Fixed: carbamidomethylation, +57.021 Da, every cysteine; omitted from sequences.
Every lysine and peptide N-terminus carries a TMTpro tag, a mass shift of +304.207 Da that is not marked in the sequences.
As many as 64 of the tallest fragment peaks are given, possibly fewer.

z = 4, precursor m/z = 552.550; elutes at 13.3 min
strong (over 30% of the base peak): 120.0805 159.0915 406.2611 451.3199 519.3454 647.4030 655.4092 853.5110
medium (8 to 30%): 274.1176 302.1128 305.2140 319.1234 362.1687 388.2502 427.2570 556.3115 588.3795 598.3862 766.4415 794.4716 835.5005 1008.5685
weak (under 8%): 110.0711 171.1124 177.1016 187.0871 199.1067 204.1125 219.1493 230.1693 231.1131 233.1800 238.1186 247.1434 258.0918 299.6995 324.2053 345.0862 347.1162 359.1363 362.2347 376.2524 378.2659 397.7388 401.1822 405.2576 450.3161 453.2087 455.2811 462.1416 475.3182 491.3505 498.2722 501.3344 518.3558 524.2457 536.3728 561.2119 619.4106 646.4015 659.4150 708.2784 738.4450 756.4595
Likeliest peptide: TIQFVDWCPTGFK
Chance of being right: 99%
Alternatives: n/a
Calculated monoisotopic mass: 2206.1742 Da
Share of listed intensity explained: 78%
Backbone bonds with an ion: 10 of 12
Precursor neutral mass: 2206.171 Da
Labelled peaks: 451.3199 [y1], 598.3862 [y2], 299.6995 [y2++], 655.4092 [y3], 756.4595 [y4], 853.5110 [y5], 427.2570 [y5++], 406.2611 [b1], 519.3454 [b2], 647.4030 [b3], 794.4716 [b4], 1008.5685 [b6], 738.4450 [y4-H2O], 835.5005 [y5-H2O], 498.2722 [y6-H2O++], 501.3344 [b2-H2O], 378.2659 [a1], 491.3505 [a2], 619.4106 [a3], 171.1124 [internal PT-CO], 199.1067 [internal PT], 219.1493 [internal FV-CO], 247.1434 [internal FV], 258.0918 [internal CP], 274.1176 [internal DW-CO], 302.1128 [internal DW], 319.1234 [internal WC-CO], 347.1162 [internal WC], 359.1363 [internal CPT], 362.1687 [internal FVD], 401.1822 [internal VDW], 462.1416 [internal DWC], 561.2119 [internal VDWC], 120.0805 [immonium F], 159.0915 [immonium W], 305.2140 [cleaved tag]

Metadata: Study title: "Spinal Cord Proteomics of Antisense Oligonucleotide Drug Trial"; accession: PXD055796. The origin of the sample is Homo sapiens. Recorded for this sample: run type: fraction series; material: spinal cord tissue; extract: high-pH reversed-phase peptide fraction; fraction: 23. Peptides were produced with trypsin as the protease. Fragmentation by HCD; spectra measured on Orbitrap Astral.